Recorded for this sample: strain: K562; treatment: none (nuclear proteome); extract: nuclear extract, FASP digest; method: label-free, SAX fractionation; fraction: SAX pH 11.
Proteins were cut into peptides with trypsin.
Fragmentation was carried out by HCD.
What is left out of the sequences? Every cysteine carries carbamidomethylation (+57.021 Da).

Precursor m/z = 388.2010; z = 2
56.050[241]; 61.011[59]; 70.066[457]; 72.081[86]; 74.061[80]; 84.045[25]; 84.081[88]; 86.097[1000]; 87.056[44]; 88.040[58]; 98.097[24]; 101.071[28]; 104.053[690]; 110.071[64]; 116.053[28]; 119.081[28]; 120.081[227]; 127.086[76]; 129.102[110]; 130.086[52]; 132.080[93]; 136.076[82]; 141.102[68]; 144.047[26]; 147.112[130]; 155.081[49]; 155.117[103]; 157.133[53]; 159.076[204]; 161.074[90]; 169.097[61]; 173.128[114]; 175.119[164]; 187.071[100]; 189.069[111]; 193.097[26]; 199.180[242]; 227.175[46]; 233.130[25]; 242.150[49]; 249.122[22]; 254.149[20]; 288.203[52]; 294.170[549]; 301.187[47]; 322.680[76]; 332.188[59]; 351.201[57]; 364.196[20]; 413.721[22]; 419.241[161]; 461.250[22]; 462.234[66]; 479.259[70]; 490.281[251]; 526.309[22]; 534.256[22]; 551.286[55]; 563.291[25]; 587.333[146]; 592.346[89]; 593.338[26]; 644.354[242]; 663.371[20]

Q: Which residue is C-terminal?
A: Arginine, symbol R.

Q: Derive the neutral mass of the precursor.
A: Neutral mass: 774.387 Da; formula: (m/z − 1.00728) × 2.

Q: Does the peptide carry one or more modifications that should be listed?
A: No, nothing to report.

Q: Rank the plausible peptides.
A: MGPAMLR (99%)

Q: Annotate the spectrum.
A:
70.066  imm P
86.097  imm L/I
104.053  imm M
127.086  internal GP-CO
141.102  internal PA-CO
155.081  internal GP
161.074  a2
169.097  internal PA
175.119  y1
189.069  b2
288.203  y2
294.170  y5^2
322.680  y6^2
419.241  y3
490.281  y4
587.333  y5
644.354  y6